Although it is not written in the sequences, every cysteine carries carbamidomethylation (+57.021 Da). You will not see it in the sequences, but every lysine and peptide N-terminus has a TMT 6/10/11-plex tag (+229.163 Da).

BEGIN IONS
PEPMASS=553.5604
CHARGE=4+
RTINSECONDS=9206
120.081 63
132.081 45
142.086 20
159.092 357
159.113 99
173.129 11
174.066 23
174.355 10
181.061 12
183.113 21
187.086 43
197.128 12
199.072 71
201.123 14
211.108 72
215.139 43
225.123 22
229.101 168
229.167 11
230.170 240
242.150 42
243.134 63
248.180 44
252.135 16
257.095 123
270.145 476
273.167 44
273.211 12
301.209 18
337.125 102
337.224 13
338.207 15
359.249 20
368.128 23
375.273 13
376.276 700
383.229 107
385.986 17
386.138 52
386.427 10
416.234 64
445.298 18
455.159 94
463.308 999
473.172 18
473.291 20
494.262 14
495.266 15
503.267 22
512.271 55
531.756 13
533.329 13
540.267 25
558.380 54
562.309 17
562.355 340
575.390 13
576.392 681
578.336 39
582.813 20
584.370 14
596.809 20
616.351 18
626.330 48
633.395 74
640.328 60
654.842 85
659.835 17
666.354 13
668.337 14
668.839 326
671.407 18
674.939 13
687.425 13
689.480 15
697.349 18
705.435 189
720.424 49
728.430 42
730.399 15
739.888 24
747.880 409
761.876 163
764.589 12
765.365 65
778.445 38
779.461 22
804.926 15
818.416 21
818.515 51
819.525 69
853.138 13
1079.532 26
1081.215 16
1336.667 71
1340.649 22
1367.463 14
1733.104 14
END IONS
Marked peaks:
376.28: y1 +K
463.31: y2 +S
576.39: y3 +L
689.48: y4 +I
301.21: b1 +A
416.23: b2 +D
503.27: b3 +S
765.37: b5 +FD
1079.53: b8 +RGT
540.27: b8^2
596.81: b9^2 +L
640.33: b10^2 +S
1336.67: b11 +G
668.84: b11^2
761.88: b12^2 +W
818.42: b13^2 +I
359.25: y1-17
445.30: y2-18
558.38: y3-18
531.76: b8-17^2
659.84: b11-18^2
273.21: a1
173.13: internal LS-28
183.11: internal LS-18
197.13: internal TL-18
201.12: internal LS
215.14: internal TL
120.08: imm F
159.09: imm W
230.17: cleaved tag
Peptide call: ADSFDRGTLSGWILSK (prob. 0.99)
Elemental formula: C94[13C]8H161N23[15N]2O29 | Theoretical neutral mass: 2210.2101 Da | Source protein: Calnexin (CANX, P27824) | Protein positions: 72-87 | Measured neutral mass: 2210.212 Da

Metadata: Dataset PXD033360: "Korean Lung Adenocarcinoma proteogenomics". The sample was taken from Homo sapiens. Sample conditions: material: lung tissue; clinical group: never-smoker lung adenocarcinoma without EGFR or ALK alteration; extract: tryptic peptides, high-pH reversed-phase fraction, global proteome; fraction: 12. The proteins were cleaved with trypsin. These are HCD spectra acquired on Q Exactive.